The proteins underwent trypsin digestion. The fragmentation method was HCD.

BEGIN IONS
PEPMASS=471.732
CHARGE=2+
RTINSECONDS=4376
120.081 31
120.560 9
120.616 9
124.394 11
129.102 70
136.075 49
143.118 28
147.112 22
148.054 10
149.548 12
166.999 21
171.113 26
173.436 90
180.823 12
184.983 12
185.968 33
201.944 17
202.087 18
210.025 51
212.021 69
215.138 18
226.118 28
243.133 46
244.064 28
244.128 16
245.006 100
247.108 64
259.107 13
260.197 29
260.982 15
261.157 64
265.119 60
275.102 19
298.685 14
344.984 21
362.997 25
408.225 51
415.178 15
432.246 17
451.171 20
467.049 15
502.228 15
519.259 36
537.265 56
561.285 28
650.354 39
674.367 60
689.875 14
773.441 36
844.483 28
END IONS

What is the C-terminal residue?
Lysine, symbol K.

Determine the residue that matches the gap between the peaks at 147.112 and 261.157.
Measured gap 114.045 versus residue mass 114.043: a match to asparagine (N).

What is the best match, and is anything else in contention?
EYLEFNK [0.98]

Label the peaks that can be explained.
120.081 is Imm-F, 129.102 is y1-H2O, 136.075 is Imm-Y, 147.112 is y1, 244.128 is y2-NH3, 261.157 is y2, 265.119 is a2, 275.102 is b2-H2O, 408.225 is y3, 519.259 is y4-H2O, 537.265 is y4, 650.354 is y5
Further peaks fit a co-eluting peptide: VAVLEGDLK, charge 2, m/z 472.28; its peaks: 171.113 is b2, 260.197 is y2, 432.246 is y4, 561.285 is y5, 773.441 is y7, 844.483 is y8